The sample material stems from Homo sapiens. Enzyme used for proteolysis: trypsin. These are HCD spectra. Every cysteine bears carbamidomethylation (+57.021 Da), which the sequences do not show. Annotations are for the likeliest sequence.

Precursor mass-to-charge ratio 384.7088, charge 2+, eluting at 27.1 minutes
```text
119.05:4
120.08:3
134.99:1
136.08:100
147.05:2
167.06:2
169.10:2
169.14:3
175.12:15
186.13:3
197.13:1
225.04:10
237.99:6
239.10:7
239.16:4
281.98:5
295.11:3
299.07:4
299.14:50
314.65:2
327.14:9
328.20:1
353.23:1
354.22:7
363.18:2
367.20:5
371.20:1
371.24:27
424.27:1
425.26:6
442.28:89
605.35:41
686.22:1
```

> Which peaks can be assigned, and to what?
175.12 = y1, 371.24 = y3, 442.28 = y4, 605.35 = y5, 327.14 = b2, 353.23 = y3-18, 354.22 = y3-17, 424.27 = y4-18, 425.26 = y4-17, 299.14 = a2, 169.10 = internal-AP, 169.14 = internal-PV-28, 197.13 = internal-PV, 136.08 = imm Y

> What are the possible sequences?
YYAPVR
Confidence in the match: 95%